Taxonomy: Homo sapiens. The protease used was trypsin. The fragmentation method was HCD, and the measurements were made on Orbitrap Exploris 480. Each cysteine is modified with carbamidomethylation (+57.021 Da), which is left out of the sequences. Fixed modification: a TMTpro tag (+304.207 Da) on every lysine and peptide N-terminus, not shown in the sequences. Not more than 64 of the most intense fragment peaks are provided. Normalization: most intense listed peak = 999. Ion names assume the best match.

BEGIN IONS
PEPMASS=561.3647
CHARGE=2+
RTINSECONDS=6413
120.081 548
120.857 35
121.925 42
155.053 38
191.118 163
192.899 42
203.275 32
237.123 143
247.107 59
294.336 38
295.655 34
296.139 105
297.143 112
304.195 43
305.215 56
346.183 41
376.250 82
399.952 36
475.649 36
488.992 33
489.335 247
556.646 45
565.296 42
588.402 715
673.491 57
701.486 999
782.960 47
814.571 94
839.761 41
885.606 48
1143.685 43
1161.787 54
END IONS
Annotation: y2+ (237.123), b1+ (376.250), b2+ (489.335), b3+ (588.402), b4+ (701.486), b5+ (814.571), b6+ (885.606), a4+ (673.491), immonium F (120.081), intact tag (305.215)
Best hit: ALVLIAFA (confidence 99%)
PTMs: only the fixed ones
Error: -2.9 ppm
Cleavages seen: 6 of 7
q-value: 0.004
Source protein: Albumin (ALB, P02768)
Species: Homo sapiens
Peptide ends: one end was not made by the enzyme
Order not shown by the fragments: F7-A8